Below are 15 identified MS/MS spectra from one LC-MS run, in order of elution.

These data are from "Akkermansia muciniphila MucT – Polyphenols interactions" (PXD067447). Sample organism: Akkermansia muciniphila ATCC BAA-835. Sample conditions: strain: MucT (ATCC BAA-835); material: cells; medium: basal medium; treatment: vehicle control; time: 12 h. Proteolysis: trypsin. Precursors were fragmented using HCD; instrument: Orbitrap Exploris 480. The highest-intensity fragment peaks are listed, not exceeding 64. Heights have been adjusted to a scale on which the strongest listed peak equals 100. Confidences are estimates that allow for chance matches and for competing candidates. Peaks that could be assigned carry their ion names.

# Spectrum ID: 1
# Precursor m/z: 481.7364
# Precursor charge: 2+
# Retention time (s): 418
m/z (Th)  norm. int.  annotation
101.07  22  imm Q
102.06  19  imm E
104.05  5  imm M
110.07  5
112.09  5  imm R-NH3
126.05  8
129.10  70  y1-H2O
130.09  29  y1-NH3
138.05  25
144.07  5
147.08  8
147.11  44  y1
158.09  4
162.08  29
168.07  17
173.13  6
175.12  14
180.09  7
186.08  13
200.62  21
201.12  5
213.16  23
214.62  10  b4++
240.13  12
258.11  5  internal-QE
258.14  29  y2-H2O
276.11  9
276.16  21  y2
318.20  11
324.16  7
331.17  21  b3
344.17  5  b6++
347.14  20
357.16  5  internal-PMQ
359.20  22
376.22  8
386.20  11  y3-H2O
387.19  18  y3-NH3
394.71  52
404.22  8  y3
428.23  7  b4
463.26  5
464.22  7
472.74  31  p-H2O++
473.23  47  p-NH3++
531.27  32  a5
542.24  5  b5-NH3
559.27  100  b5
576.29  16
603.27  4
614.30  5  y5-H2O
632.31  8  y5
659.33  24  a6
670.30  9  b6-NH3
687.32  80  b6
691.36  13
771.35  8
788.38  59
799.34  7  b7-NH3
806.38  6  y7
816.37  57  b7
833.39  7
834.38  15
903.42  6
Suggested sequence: RSSPMQEK [very likely]
Formula: C38H67N13O14S
Mass error: -7.1 ppm
Intensity explained: 61%
Protein: DEAD-box ATP-dependent RNA helicase RhpA (Amuc_0015, B2UL73)
Taxon: Akkermansia muciniphila

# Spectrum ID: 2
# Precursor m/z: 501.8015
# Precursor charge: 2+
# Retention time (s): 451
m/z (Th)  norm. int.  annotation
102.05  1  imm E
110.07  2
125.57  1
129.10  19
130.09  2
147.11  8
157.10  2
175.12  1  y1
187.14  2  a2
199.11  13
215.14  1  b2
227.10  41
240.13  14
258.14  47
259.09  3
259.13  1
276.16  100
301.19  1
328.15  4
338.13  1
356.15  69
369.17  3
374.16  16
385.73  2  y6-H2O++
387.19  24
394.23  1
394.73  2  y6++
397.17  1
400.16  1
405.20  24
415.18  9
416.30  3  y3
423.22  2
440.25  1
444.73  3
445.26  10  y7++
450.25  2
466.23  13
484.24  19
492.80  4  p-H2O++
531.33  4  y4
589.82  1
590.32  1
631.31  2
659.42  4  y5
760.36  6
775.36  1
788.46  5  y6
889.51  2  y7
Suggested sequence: LTEKDKLR [very likely]
Formula: C43H79N13O14
Mass error: +1.5 ppm
Intensity explained: 9%
Protein: Protein translocase subunit SecA (secA, B2UPV6)
Taxon: Akkermansia muciniphila

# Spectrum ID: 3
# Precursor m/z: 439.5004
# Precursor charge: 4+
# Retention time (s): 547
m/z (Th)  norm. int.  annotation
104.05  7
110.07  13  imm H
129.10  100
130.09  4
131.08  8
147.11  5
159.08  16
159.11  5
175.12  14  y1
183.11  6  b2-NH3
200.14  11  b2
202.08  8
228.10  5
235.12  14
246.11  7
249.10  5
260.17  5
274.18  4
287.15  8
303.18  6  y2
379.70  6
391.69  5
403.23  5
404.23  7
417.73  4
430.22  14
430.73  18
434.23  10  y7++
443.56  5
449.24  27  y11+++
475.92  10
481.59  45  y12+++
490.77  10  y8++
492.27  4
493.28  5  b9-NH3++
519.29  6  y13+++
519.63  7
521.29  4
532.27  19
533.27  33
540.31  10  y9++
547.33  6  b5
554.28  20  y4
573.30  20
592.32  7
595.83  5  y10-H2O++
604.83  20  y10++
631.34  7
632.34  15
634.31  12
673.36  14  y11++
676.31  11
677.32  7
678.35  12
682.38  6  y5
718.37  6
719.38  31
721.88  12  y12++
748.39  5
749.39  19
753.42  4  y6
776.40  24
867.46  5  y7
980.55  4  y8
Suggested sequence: AKIPHEVLNAKNHQR [near certain]
Formula: C76H127N27O21
Mass error: +1.4 ppm
Intensity explained: 33%
Protein: Protein translocase subunit SecA (secA, B2UPV6)
Taxon: Akkermansia muciniphila
Likely interfering peptide: TGSVEEVR/2 at m/z 438.73, with 159.08: b2, 246.11: b3, 403.23: y3, 532.27: y4, 631.34: y5, 718.37: y6

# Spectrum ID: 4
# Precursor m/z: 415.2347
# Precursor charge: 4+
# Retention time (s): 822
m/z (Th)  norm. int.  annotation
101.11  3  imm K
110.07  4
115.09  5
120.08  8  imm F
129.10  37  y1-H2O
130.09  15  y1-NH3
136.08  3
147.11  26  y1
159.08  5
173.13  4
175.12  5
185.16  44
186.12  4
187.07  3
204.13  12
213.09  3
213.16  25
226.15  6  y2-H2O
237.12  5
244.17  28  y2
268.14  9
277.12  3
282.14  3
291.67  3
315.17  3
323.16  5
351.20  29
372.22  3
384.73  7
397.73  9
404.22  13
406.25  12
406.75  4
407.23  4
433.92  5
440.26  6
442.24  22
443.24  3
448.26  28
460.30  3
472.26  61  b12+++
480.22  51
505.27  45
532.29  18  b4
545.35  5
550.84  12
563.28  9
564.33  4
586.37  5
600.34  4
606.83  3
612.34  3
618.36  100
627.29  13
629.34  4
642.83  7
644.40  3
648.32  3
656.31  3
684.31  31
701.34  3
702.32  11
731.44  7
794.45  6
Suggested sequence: IFRDDRGGIIRDPK [very likely]
Formula: C72H120N24O21
Mass error: +2.2 ppm
Intensity explained: 24%
Protein: Glycoside hydrolase family 31 (Amuc_1008, B2UQU9)
Taxon: Akkermansia muciniphila
Likely interfering peptide: VIITTAGR/2 at m/z 415.76, with 175.12: y1, 213.16: b2, 404.22: y4, 505.27: y5, 618.36: y6, 731.44: y7

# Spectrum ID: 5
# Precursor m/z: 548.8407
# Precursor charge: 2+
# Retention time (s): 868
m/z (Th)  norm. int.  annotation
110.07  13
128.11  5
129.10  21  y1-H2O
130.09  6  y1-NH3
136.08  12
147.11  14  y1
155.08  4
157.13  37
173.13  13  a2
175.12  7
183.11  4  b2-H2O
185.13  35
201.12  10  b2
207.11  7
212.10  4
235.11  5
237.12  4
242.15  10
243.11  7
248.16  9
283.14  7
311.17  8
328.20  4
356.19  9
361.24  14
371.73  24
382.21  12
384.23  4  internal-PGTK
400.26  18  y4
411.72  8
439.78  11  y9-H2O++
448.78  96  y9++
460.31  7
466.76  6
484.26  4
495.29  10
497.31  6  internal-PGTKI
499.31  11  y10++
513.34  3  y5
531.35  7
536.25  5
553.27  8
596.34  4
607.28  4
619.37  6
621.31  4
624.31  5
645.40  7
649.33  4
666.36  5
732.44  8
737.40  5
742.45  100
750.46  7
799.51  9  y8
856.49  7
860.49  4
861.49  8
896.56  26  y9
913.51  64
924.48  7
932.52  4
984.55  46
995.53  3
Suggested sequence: VTPGTKIPGVK [near certain]
Formula: C50H89N13O14
Mass error: +1.5 ppm
Intensity explained: 30%
Protein: YD repeat protein (Amuc_2152, B2UPT2)
Taxon: Akkermansia muciniphila
Likely interfering peptide: IAGNPNAVITK/2 at m/z 549.32, with 185.13: b2, 242.15: b3, 248.16: y2, 356.19: b4, 361.24: y3, 460.31: y4, 531.35: y5, 645.40: y6, 737.40: b8, 742.45: y7, 856.49: y8, 913.51: y9, 984.55: y10

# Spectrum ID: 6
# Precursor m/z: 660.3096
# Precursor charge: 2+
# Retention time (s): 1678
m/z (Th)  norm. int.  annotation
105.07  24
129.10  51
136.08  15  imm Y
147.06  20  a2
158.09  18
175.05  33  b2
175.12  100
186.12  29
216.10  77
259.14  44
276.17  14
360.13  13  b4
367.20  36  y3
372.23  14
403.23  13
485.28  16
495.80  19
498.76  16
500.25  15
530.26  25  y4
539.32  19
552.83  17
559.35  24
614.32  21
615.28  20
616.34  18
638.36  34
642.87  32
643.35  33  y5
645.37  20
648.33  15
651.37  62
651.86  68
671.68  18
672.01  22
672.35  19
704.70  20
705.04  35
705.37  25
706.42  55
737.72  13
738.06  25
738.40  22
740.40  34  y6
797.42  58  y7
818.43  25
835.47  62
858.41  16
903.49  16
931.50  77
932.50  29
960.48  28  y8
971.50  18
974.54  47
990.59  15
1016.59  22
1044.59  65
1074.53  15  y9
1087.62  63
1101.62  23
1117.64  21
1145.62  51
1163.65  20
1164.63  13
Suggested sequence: ACANYGPLYGKY [near certain]
Formula: C61H86N14O17S
Mass error: +2.3 ppm
Intensity explained: 16%
Protein: L-fucose isomerase (fucI, B2UN39)
Taxon: Akkermansia muciniphila
Likely interfering peptide: SQLREFGLLTR/2 at m/z 660.38, with 175.12: y1, 216.10: b2, 276.17: y2, 485.28: b4, 614.32: b5, 706.42: y6, 835.47: y7, 931.50: b8, 1044.59: b9

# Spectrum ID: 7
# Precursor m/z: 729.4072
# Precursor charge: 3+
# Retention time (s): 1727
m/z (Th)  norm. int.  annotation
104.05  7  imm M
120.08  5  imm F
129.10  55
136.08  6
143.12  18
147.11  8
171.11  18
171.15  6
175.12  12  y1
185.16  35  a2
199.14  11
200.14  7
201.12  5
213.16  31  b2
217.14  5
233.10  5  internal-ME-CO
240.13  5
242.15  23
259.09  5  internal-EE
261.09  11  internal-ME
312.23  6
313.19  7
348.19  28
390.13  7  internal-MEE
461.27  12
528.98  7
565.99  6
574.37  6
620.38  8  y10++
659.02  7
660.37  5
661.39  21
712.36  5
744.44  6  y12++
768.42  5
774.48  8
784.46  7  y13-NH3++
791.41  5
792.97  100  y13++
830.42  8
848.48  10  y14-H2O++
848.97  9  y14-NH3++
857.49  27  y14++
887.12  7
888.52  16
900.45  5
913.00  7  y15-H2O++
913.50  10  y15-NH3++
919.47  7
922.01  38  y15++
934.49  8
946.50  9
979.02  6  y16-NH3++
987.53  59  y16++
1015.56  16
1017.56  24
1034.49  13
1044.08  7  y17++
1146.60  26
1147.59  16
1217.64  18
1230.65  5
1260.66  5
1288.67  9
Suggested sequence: VLMEEPFTPKELKEAIRR [very likely]
Formula: C98H164N26O28S
Mass error: +3.1 ppm
Intensity explained: 46%
Protein: Elongation factor G (fusA, B2UMU2)
Taxon: Akkermansia muciniphila

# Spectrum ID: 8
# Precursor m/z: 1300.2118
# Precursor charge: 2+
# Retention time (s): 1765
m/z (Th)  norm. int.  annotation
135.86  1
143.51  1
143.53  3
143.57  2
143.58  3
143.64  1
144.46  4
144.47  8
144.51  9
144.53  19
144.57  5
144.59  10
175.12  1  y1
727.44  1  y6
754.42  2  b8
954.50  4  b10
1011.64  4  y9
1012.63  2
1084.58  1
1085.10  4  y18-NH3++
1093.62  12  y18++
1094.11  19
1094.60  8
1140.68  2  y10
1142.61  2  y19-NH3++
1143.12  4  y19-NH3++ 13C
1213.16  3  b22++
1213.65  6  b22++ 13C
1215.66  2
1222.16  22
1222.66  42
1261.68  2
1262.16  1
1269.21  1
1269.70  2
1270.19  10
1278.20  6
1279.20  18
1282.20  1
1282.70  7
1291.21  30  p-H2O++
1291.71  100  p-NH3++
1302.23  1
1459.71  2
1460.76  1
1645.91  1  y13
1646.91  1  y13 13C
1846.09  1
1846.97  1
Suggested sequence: LGGADIARAEWYREGKVPLQTLR [very likely]
Formula: C116H187N35O33
Mass error: +2.3 ppm
Intensity explained: 45%
Protein: Small ribosomal subunit protein uS3 (rpsC, B2UMT3)
Taxon: Akkermansia muciniphila

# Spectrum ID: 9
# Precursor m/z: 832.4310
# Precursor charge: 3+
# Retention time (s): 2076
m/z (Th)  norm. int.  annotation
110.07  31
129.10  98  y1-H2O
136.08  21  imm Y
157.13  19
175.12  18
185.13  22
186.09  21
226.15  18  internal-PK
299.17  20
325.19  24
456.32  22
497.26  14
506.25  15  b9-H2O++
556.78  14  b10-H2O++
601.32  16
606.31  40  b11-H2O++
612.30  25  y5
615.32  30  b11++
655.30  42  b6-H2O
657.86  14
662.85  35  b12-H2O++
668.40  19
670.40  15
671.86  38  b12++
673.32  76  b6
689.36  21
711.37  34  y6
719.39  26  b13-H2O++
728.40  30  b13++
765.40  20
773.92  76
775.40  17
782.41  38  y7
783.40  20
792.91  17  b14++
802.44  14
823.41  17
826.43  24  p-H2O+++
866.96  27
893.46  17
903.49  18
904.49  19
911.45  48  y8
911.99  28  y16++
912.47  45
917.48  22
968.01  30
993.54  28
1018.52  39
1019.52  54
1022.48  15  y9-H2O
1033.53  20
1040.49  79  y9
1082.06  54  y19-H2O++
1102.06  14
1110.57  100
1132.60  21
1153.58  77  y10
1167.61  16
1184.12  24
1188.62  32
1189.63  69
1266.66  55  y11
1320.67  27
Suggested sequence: EGKKDDPKMTVLLEEAVNSYTK [very likely]
Formula: C108H179N27O38S
Mass error: +3.5 ppm
Intensity explained: 48%
Protein: Tetratricopeptide TPR_2 repeat protein (Amuc_0544, B2UP12)
Taxon: Akkermansia muciniphila

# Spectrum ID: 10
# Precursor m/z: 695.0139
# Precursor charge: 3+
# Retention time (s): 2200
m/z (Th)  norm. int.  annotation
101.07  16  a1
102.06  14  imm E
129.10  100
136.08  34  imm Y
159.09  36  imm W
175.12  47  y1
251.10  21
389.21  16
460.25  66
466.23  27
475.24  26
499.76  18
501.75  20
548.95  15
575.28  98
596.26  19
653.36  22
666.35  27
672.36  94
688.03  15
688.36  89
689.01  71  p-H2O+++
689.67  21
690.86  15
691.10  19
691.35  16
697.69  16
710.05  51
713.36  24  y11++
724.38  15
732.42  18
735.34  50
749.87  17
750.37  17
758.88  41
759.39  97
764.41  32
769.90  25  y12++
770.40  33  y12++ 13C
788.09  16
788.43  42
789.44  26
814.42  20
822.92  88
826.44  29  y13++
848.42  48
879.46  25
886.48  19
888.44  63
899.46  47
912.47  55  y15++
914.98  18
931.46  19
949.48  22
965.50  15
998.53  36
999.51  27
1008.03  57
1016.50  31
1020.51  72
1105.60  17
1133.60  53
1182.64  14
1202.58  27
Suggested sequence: QMGDIIWRCYQTVGKER [very likely]
Formula: C90H143N27O26S2
Mass error: +2.9 ppm
Intensity explained: 17%
Protein: DNA-directed RNA polymerase subunit beta' (rpoC, B2UQY1)
Taxon: Akkermansia muciniphila
Likely interfering peptide: DYQRTALTAIKEGKWQEALDAVDR/4 at m/z 695.11, with 389.21: y3, 460.25: y4, 575.28: y5, 688.36: y6, 735.34: b6, 848.42: b7, 888.44: y8, 949.48: b8, 1016.50: y9, 1020.51: b9, 1133.60: b10, 1202.58: y10

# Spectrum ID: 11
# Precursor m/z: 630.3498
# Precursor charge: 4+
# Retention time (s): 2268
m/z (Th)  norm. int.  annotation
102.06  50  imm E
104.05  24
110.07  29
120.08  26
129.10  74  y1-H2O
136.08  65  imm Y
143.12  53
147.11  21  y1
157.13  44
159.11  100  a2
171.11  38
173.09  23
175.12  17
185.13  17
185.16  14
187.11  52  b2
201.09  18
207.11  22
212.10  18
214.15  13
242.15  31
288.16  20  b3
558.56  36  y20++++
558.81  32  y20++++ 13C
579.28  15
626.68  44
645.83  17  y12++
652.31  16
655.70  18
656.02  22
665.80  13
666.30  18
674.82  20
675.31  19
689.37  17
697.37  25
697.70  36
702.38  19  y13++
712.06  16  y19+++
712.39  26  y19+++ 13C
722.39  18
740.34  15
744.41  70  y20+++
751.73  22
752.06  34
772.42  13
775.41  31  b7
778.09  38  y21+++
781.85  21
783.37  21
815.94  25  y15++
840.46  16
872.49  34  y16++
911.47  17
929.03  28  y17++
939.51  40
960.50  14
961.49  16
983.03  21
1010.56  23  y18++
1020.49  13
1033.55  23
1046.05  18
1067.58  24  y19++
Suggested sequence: SVTPNYLLNLLKSRGESGEALEK [very likely]
Formula: C110H184N30O37
Mass error: +10.4 ppm
Intensity explained: 45%
Protein: HNH Cas9-type domain-containing protein (Amuc_2010, B2UP49)
Taxon: Akkermansia muciniphila

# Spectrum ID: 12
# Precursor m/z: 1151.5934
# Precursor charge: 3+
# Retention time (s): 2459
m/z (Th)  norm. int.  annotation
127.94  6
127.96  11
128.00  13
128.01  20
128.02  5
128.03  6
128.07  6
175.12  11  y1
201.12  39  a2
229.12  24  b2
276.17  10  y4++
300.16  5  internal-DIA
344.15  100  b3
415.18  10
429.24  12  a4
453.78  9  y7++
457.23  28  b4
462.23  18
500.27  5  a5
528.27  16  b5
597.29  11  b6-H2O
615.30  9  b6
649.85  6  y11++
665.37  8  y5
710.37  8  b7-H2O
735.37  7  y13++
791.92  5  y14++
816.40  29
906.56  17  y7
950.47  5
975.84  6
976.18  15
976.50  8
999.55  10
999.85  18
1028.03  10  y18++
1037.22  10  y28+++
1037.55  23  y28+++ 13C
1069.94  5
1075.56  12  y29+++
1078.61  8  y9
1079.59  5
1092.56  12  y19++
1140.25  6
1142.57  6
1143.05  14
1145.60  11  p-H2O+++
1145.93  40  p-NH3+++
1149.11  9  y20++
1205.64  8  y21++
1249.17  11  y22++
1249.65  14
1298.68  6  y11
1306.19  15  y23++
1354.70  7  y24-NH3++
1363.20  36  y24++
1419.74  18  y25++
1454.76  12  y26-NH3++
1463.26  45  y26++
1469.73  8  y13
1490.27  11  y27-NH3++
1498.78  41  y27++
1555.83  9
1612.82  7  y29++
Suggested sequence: DIDIASLNNSLIERGMQLGNGYGDLKNKTFR [near certain]
Formula: C148H242N44O49S
Mass error: +1.9 ppm
Intensity explained: 74%
Protein: Alanine--glyoxylate transaminase (Amuc_0703, B2UQ05)
Taxon: Akkermansia muciniphila

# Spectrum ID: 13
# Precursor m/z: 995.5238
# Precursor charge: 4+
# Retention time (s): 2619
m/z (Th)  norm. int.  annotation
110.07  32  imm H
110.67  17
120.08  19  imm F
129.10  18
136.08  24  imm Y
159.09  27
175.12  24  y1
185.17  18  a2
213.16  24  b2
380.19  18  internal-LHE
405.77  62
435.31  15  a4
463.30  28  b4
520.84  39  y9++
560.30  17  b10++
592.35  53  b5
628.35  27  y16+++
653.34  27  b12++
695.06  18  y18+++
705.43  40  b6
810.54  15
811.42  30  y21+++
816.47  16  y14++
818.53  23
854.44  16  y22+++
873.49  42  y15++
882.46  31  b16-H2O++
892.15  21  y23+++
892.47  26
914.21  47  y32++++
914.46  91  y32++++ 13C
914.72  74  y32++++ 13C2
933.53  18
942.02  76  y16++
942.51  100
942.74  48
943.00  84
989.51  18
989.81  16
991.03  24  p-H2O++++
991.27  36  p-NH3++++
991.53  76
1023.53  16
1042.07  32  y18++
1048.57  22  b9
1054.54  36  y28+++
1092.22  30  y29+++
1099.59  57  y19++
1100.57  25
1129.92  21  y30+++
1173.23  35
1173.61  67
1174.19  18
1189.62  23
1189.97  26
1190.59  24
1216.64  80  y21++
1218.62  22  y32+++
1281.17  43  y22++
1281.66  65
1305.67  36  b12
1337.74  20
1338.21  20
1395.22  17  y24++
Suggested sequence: VILHELLDDAADLESFDTVHNYIAEDQIIRKGAVR [near certain]
Formula: C176H280N48O57
Mass error: +4.4 ppm
Intensity explained: 60%
Protein: 3'-phosphate/5'-hydroxy nucleic acid ligase (Amuc_0909, B2UQK6)
Taxon: Akkermansia muciniphila

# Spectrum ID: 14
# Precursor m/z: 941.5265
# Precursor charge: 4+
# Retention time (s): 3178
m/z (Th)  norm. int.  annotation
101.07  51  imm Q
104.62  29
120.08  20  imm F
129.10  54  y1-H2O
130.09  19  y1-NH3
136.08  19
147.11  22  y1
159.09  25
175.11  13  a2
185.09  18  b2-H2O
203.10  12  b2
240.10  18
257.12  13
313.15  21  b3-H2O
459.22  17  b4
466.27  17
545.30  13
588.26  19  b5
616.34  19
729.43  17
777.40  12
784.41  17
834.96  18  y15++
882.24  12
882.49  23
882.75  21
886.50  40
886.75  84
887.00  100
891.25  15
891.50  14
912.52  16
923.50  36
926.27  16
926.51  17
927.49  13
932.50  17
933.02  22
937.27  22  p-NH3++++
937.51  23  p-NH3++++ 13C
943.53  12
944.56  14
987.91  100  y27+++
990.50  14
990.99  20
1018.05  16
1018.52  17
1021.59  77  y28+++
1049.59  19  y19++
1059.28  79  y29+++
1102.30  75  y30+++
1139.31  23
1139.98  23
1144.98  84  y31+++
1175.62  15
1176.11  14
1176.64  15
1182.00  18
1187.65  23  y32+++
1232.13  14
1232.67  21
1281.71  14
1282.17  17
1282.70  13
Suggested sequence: TTQQELTPELIRAALTTVKFPGFSRDIVSFGLVK [very likely]
Formula: C172H280N44O50
Mass error: +1.3 ppm
Intensity explained: 46%
Protein: Iron-sulfur cluster carrier protein (Amuc_2037, B2UP76)
Taxon: Akkermansia muciniphila

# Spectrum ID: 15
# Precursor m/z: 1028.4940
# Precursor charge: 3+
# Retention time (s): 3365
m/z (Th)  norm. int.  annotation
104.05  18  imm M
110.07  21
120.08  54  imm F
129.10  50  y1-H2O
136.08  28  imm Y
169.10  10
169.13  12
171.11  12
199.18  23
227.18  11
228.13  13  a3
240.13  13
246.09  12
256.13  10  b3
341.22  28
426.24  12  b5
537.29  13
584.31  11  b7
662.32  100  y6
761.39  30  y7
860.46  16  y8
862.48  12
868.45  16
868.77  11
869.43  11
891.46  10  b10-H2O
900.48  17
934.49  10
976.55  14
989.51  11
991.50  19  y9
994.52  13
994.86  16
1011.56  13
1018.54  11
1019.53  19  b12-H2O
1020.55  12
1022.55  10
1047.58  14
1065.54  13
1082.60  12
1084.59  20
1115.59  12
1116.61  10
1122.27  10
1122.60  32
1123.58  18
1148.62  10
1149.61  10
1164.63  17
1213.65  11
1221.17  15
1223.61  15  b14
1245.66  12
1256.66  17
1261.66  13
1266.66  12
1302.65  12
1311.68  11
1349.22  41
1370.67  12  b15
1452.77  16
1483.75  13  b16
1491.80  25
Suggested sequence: SAPVATGPVEGAADFILYDSMMVVPGMTEK [very likely]
Formula: C136H215N31O44S3
Mass error: -3.2 ppm
Intensity explained: 38%
Protein: Putative ATP/GTP-binding protein (Amuc_0066, B2ULC2)
Taxon: Akkermansia muciniphila